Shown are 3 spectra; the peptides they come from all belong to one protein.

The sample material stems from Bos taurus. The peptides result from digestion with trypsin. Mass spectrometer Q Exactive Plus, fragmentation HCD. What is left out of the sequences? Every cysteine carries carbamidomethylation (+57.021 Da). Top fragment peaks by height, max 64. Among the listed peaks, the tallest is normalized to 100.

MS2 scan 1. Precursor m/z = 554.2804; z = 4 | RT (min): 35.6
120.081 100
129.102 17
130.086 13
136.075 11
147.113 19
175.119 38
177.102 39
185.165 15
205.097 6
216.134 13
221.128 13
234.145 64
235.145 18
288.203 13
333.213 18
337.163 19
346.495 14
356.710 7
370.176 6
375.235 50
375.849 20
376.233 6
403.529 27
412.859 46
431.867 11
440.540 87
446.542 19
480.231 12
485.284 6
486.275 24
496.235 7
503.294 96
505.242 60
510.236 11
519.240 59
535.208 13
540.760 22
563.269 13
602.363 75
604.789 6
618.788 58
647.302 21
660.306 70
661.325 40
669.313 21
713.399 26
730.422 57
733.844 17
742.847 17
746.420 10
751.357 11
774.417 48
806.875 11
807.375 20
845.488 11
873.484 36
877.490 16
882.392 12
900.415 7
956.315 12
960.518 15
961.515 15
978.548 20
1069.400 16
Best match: HFREWGSHAQTFQVQSIR (prob. 99%)
Fragment matches: 175.119 y1; 288.203 y2; 375.235 y3; 503.294 y4; 602.363 y5; 730.422 y6; 877.490 y7; 978.548 y8; 900.415 b7; 519.240 b8²⁺; 346.495 b8³⁺; 370.176 b9³⁺; 618.788 b10²⁺; 412.859 b10³⁺; 669.313 b11²⁺; 446.542 b11³⁺; 742.847 b12²⁺; 806.875 b13²⁺; 485.284 y4-H2O; 713.399 y6-NH3; 356.710 y6-H2O²⁺; 961.515 y8-NH3; 510.236 b8-H2O²⁺; 660.306 b11-H2O²⁺; 733.844 b12-H2O²⁺; 337.163 int(HAQ); 505.242 int(QTFQ); 120.081 Imm-F; 807.375 b13²⁺ 13C

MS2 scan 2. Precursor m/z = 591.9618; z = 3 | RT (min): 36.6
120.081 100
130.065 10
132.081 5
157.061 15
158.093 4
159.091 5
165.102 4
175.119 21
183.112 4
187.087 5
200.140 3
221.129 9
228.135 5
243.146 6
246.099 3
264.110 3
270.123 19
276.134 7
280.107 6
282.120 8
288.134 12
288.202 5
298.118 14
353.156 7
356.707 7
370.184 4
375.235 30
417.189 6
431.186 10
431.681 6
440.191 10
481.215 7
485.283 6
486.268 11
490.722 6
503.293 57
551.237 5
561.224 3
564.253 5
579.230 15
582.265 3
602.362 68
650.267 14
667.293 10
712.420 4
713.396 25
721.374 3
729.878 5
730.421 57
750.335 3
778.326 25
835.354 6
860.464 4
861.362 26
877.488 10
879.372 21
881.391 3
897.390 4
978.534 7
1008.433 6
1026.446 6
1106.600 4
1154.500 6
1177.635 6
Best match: EWGSHAQTFQVQSIR (prob. 99%)
Fragment matches: 175.119 y1; 288.202 y2; 375.235 y3; 503.293 y4; 602.362 y5; 730.421 y6; 877.488 y7; 978.534 y8; 1106.600 y9; 1177.635 y10; 729.878 y13²⁺; 897.390 b8; 158.093 y1-NH3; 485.283 y4-H2O; 486.268 y4-NH3; 243.146 y4-H2O²⁺; 713.396 y6-NH3; 356.707 y6-H2O²⁺; 860.464 y7-NH3; 298.118 b2-H2O; 579.230 b5-H2O; 650.267 b6-H2O; 778.326 b7-H2O; 879.372 b8-H2O; 440.191 b8-H2O²⁺; 1026.446 b9-H2O; 1154.500 b10-H2O; 288.134 a2; 200.140 int(QV-CO); 228.135 int(QV); 264.110 int(GSH-H2O); 276.134 int(FQ); 282.120 int(GSH); 353.156 int(GSHA); 120.081 Imm-F; 159.091 Imm-W

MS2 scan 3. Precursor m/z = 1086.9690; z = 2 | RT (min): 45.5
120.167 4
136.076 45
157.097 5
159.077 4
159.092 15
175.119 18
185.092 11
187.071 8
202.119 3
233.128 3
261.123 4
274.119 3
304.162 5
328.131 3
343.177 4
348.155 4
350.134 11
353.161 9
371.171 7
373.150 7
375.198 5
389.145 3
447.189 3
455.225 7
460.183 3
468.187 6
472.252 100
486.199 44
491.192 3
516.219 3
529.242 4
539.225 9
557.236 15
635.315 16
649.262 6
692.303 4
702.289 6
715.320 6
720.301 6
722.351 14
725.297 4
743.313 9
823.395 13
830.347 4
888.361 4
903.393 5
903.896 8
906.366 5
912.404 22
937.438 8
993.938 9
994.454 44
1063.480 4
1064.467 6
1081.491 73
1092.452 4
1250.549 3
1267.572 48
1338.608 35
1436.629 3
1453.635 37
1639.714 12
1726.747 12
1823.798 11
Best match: GEYPSWDAWSGNTSYPAER (prob. 99%)
Fragment matches: 175.119 y1; 304.162 y2; 375.198 y3; 472.252 y4; 635.315 y5; 722.351 y6; 823.395 y7; 937.438 y8; 994.454 y9; 1081.491 y10; 1267.572 y11; 1338.608 y12; 1453.635 y13; 1639.714 y14; 1726.747 y15; 1823.798 y16; 912.404 y16²⁺; 993.938 y17²⁺; 187.071 b2; 350.134 b3; 447.189 b4; 720.301 b6; 906.366 b8; 1092.452 b9; 455.225 y4-NH3; 1063.480 y10-H2O; 1064.467 y10-NH3; 1250.549 y11-NH3; 903.393 y16-H2O²⁺; 903.896 y16-NH3²⁺; 702.289 b6-H2O; 888.361 b8-H2O; 159.077 a2; 692.303 a6; 157.097 int(PS-CO); 185.092 int(PS); 233.128 int(YP-CO); 261.123 int(YP); 274.119 int(SW); 348.155 int(YPS); 353.161 int(PSW-H2O); 371.171 int(PSW); 373.150 int(WDA); 389.145 int(SWD); 460.183 int(SWDA); 486.199 int(PSWD); 557.236 int(PSWDA); 743.313 int(PSWDAW); 136.076 Imm-Y; 159.092 Imm-W

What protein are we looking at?
Beta-crystallin A4 (CRYBA4, P11842).

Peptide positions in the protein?
GEYPSWDAWSGNTSYPAER (86-104), HFREWGSHAQTFQVQSIR (189-206), EWGSHAQTFQVQSIR (192-206).

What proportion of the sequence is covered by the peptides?
Coverage by residue: 37 of 210 (18%).